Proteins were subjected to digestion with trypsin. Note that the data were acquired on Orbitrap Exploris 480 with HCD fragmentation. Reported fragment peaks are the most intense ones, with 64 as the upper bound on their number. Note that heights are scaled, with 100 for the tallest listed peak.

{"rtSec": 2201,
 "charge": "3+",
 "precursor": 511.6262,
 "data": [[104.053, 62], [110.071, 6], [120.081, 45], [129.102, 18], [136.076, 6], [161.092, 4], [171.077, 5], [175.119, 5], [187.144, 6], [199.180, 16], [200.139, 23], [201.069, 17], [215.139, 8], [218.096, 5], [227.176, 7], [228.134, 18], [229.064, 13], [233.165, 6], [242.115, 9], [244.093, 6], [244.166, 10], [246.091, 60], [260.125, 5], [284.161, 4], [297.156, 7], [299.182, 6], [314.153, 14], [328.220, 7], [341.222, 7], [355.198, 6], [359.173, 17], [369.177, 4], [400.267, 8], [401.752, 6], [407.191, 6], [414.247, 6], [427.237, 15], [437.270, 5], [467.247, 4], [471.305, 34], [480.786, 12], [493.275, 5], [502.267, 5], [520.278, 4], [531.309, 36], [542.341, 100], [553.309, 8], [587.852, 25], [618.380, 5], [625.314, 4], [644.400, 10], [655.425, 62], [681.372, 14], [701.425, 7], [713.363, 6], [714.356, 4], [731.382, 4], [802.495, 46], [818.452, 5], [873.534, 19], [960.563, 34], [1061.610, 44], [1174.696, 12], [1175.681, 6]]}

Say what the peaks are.
104.053: M immonium
120.081: F immonium
129.102: y1-H2O
187.144: IT-CO internal
199.180: II-CO internal
200.139: NI-CO internal
215.139: IT internal
218.096: a2
227.176: II internal
228.134: NI internal
229.064: b2-NH3
242.115: TSA-H2O internal
244.166: y2
246.091: b2
260.125: TSA internal
299.182: AAR internal
328.220: y6 2+
341.222: NII internal
359.173: b3
400.267: y3
401.752: y7 2+
407.191: TSAF internal
437.270: y8 2+
471.305: y4
480.786: y9 2+
531.309: y10 2+
542.341: y5
587.852: y11 2+
644.400: y12 2+
655.425: y6
713.363: b7-H2O
714.356: b7-NH3
731.382: b7
802.495: y7
873.534: y8
960.563: y9
1061.610: y10
1174.696: y11

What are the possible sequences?
MNIITSAFLAARPK
How sure: firm, 99%
Next best: nothing close

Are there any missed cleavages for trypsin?
None.

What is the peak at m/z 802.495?
mz=802.495; ion=y7; description=the last 7 residues (FLAARPK), charge 1+